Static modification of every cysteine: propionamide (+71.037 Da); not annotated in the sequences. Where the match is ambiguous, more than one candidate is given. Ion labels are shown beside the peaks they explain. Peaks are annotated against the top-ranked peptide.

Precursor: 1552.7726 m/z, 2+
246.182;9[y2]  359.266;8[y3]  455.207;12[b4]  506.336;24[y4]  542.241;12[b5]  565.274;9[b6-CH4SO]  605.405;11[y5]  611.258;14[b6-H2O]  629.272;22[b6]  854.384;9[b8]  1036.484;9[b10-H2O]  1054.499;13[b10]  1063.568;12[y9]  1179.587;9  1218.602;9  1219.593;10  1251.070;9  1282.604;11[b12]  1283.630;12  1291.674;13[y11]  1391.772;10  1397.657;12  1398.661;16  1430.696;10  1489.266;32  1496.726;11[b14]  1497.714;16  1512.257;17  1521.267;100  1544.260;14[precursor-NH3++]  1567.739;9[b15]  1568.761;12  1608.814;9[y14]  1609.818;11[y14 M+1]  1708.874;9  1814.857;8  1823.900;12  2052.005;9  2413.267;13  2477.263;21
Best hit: VM(+15.99)AHSSPQSILDDVAM(+15.99)VLDEEAEVFIVK
Confidence: 99%
Also possible: none found
Modifications: oxidation on M2 and oxidation on M16
Molecular formula: C135H218N32O47S2
Calculated monoisotopic mass: 3103.5094 Da
Bonds covered: 14 of 27
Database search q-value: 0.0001
Species: Homo sapiens
Order not fixed by the main ion series: V1-H4, P7-Q8, S9-I10, L11-D12, D13-V14, M16-V17, L18-D19, E20-E23, V27-K28

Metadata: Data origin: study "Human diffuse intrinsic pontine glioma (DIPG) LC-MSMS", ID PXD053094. Origin (species): Homo sapiens. Sample details: material: anti-Flag immunoprecipitate from whole-cell lysate; extract: Flag affinity pull-down, SDS-PAGE gel bands. Digest: trypsin. Fragmentation was carried out by HCD, with Q Exactive HF as the instrument.